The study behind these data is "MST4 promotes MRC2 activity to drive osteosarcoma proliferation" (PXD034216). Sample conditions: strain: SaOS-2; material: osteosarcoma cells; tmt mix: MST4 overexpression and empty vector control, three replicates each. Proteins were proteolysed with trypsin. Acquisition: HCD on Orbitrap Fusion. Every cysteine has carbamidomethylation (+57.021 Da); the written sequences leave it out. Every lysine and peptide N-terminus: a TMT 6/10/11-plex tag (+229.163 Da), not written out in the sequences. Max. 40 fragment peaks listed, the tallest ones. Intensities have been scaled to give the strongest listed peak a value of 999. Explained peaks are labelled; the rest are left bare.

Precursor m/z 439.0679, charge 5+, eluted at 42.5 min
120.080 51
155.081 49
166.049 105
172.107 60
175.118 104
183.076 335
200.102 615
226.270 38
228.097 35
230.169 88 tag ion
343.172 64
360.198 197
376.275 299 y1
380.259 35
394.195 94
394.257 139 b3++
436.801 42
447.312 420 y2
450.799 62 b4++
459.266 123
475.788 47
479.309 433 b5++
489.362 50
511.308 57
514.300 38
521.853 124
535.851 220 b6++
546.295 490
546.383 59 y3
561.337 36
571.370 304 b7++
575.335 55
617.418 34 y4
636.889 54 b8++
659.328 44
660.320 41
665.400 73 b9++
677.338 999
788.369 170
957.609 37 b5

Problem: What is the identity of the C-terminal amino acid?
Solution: It is lysine (K).

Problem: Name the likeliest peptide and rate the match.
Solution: KAEIGIAMGSGTAVAK
ID confidence: secure
Other possibilities: none

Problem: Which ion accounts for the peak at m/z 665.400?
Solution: Ion: b9++. m/z: 665.400. Corresponds to the first 9 residues (KAEIGIAMG), charge 2+.